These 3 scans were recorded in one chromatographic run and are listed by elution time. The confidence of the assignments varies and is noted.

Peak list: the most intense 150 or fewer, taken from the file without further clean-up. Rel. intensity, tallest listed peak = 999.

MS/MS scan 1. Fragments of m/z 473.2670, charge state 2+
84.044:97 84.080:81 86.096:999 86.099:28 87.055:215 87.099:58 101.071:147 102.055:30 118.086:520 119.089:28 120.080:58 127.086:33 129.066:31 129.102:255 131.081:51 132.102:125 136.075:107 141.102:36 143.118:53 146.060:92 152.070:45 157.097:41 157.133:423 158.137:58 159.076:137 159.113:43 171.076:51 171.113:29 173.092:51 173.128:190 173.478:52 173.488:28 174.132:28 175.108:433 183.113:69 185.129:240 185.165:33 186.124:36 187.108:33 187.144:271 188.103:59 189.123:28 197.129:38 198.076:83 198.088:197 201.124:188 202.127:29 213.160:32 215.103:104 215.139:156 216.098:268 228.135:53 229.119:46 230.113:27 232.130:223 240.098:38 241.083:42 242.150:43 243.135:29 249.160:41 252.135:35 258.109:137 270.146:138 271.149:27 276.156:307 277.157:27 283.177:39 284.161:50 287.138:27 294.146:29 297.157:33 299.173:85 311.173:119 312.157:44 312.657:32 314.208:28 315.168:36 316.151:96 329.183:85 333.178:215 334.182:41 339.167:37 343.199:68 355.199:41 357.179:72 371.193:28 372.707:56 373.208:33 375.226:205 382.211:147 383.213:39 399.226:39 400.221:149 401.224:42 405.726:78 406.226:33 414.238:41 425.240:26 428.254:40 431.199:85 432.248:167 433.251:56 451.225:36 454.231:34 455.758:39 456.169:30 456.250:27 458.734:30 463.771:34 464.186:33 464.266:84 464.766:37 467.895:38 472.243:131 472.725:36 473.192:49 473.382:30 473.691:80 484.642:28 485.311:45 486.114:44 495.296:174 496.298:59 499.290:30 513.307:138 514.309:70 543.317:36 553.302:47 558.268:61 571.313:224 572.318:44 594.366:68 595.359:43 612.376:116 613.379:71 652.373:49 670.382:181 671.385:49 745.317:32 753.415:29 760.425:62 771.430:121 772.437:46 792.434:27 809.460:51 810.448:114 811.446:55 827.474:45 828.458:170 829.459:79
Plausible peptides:
- TLQEVVTGV (prob. 0.95)
Chemical formula: C41H72N10O15; Organism: Homo sapiens; Residues whose order the peaks leave open: T1-L2, E4-V5
Marked peaks: 84.044: Imm-E-18 | 86.096: Imm-L/I | 87.099: Imm-L/I isotope | 101.071: Imm-Q | 102.055: Imm-E | 118.086: y_1 | 119.089: y_1 isotope | 157.097: y_2-18 | 175.108: y_2 | 187.144: a_2 | 197.129: b_2-18 | 215.139: b_2 | 276.156: y_3 | 277.157: y_3 isotope | 339.167: internal QEV-18 | 343.199: b_3 | 357.179: internal QEV | 371.193: internal LQE | 375.226: y_4 | 454.231: b_4-18 | 456.250: internal QEVV | 464.266: precursor-18^2+ | 464.766: precursor-18^2+ isotope | 543.317: a_5 | 553.302: b_5-18 | 571.313: b_5 | 572.318: b_5 isotope | 652.373: b_6-18 | 670.382: b_6 | 671.385: b_6 isotope | 753.415: b_7-18 | 771.430: b_7 | 772.437: b_7 isotope | 810.448: b_8-18 | 811.446: b_8-18 isotope | 828.458: b_8 | 829.459: b_8 isotope

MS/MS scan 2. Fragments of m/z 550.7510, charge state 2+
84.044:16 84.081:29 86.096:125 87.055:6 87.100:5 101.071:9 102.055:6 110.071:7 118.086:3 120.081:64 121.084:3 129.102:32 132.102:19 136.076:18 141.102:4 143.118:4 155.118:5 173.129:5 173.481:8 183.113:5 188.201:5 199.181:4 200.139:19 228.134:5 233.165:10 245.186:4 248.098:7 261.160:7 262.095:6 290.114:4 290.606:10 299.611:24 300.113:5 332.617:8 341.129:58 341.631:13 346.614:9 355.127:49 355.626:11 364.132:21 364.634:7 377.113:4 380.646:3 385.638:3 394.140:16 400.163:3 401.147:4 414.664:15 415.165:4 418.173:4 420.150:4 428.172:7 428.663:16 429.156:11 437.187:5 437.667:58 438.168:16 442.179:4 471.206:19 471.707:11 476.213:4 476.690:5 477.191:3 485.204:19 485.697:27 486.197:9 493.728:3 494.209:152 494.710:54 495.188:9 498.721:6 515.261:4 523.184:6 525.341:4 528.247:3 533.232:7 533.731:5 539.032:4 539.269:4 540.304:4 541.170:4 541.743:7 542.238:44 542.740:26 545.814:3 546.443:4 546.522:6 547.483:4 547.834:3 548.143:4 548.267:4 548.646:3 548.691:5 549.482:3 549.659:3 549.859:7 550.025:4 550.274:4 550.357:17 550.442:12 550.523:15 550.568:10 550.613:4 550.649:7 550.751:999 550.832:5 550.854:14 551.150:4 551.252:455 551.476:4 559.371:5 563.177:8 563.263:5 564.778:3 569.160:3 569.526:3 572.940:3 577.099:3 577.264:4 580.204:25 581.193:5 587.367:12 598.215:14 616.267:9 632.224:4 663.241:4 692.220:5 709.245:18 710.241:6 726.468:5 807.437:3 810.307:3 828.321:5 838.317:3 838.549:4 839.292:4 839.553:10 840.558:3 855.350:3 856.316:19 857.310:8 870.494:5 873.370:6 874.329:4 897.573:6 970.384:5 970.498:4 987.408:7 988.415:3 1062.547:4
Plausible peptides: unknown

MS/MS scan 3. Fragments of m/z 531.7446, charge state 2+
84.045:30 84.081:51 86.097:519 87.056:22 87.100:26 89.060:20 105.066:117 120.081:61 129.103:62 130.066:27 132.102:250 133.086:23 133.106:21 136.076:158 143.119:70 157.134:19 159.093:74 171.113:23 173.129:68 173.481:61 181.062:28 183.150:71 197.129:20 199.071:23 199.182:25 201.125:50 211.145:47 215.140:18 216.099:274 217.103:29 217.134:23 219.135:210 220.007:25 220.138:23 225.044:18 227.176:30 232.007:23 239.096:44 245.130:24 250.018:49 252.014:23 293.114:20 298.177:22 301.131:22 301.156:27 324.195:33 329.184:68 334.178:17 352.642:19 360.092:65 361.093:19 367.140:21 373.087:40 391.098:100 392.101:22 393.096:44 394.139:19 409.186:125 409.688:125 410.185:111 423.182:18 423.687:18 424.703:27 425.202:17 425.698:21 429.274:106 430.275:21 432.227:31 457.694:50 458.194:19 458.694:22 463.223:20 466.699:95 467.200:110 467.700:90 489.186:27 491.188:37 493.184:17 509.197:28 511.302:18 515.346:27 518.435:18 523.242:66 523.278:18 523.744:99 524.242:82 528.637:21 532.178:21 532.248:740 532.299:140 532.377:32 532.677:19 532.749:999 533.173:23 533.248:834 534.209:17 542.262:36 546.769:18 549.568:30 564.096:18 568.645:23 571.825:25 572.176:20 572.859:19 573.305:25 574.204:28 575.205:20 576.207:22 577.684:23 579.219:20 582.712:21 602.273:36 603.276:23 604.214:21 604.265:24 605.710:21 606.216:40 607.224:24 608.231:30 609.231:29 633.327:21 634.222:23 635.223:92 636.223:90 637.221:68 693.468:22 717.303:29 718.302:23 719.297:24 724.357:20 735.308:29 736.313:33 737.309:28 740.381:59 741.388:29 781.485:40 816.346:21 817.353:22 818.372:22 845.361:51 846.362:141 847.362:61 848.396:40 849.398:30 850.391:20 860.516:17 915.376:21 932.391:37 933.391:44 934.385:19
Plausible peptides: no reliable match

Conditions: The sample originates from Homo sapiens. Conditions of this sample: run type: fraction series; strain: SK-N-MC expressing HLA-A*02:01; material: cells; health: Ewing sarcoma; treatment: interferon gamma; dose: 100 IU/mL; time: 24 h; extract: HLA class I peptides (bb7.2 immunoprecipitation); fraction: 9. These peptides were analyzed without prior protease digestion. Recorded with HCD fragmentation (instrument: Orbitrap Fusion).